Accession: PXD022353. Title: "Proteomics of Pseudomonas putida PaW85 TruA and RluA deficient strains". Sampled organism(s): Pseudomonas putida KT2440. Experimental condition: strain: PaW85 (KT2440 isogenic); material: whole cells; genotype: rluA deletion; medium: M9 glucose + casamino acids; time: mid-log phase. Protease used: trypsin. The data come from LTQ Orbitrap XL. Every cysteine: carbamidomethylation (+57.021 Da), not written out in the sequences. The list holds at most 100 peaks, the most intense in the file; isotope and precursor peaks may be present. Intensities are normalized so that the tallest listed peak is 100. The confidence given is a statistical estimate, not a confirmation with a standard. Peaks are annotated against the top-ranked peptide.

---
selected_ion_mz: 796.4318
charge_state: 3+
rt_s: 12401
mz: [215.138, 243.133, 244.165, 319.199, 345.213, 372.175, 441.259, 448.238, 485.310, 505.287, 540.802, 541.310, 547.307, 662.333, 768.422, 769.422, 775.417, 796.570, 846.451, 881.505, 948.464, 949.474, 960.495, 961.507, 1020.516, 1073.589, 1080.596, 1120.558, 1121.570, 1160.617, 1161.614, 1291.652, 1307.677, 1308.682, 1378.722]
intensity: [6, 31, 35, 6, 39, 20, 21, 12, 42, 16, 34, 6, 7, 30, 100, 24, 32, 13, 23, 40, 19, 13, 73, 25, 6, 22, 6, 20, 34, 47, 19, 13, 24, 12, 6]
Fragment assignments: 319.199 y3 | 448.238 y4 | 547.307 y5 | 662.333 y6 | 775.417 y7 | 846.451 y8 | 960.495 y9 | 1073.589 y10 | 1160.617 y11 | 1307.677 y12 | 1378.722 y13 | 485.310 b5 | 768.422 b8 | 881.505 b9 | 441.259 b9++ | 505.287 b10++ | 1080.596 b11 | 540.802 b11++ | 769.422 b8 M+1 | 1161.614 y11 M+1 | 1308.682 y12 M+1
Peptide candidates:
* GSLKVPADIQAFSLNALDVEATK: 99%
Modified residues: none | Error: -0.3 ppm | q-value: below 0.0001 | Organism: Pseudomonas putida